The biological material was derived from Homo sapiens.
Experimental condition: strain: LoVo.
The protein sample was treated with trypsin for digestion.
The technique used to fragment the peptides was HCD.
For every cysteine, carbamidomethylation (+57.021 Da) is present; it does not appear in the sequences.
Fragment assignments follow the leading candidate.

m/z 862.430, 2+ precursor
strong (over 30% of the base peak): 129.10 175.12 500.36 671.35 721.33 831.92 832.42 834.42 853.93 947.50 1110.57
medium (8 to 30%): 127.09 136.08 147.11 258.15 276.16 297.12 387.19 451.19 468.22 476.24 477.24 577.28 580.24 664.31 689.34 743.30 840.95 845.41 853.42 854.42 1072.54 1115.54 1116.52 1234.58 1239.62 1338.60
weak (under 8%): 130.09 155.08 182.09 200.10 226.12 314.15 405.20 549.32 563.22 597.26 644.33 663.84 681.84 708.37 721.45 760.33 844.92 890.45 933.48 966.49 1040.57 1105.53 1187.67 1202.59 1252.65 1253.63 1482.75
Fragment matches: 147.11 = y1 +K; 276.16 = y2 +E; 405.20 = y3 +E; 476.24 = y4 +A; 577.28 = y5 +T; 664.31 = y6 +S; 721.33 = y7 +G; 834.42 = y8 +L; 947.50 = y9 +L; 1110.57 = y10 +Y; 1239.62 = y11 +E; 200.10 = b2 +QA; 314.15 = b3 +N; 890.45 = b7; 129.10 = y1-H2O; 130.09 = y1-NH3; 258.15 = y2-H2O; 387.19 = y3-H2O; 182.09 = b2-H2O; 297.12 = b3-NH3; 468.22 = b4-NH3; 597.26 = b5-NH3; 760.33 = b6-NH3; 853.42 = precursor-H2O++; 136.08 = Y immonium
Rank 1: QANK[+43.0058]EYLLGSTAEEK 98%
Modified residues: carbamylation on K4
Chemical formula: C73H118N20O28
Calculated monoisotopic mass: 1722.8424 Da
Share of listed intensity explained: 46%
Backbone bonds with an ion: 13 of 14
Order not shown by the fragments: Q1-A2